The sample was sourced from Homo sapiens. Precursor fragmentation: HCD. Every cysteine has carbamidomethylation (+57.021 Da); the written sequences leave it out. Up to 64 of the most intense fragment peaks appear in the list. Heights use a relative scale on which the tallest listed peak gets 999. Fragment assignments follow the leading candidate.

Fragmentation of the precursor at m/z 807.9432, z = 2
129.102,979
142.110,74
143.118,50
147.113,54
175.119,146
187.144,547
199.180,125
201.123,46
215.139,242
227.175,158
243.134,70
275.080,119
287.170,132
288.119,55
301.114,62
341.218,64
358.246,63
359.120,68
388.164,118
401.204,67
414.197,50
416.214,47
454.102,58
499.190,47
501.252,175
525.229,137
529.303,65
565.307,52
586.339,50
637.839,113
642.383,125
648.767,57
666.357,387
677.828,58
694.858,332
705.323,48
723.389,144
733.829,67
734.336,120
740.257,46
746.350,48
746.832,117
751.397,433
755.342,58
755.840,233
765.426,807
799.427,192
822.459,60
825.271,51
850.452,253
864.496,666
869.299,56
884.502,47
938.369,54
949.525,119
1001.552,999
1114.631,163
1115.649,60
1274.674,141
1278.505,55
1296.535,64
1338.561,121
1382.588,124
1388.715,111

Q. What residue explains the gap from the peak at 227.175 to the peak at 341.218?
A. Gap 114.043: asparagine (N), residue mass 114.043.

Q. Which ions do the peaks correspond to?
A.
m/z 175.119: y1 +R
m/z 565.307: y4 +LYN
m/z 666.357: y5 +T
m/z 765.426: y6 +V
m/z 864.496: y7 +V
m/z 1001.552: y8 +H
m/z 1114.631: y9 +L
m/z 1274.674: y10 +C
m/z 637.839: y10^2+
m/z 1388.715: y11 +N
m/z 694.858: y11^2+
m/z 227.175: b2 +LL
m/z 341.218: b3 +N
m/z 501.252: b4 +C
m/z 751.397: b6 +LH
m/z 850.452: b7 +V
m/z 949.525: b8 +V
m/z 199.180: a2
m/z 799.427: p-NH3^2+
m/z 187.144: int(TL-CO)
m/z 201.123: int(VT)
m/z 215.139: int(TL)
m/z 275.080: int(NC)
m/z 388.164: int(LNC)

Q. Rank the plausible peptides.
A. LLNCLHVVTLYNR, 99%

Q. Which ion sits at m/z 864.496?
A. The ion y7 gives the peak at m/z 864.496; it corresponds to the last 7 residues (VVTLYNR), charge 1+.

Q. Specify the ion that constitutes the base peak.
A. The ion y8 gives the peak at m/z 1001.552; it corresponds to the last 8 residues (HVVTLYNR), charge 1+.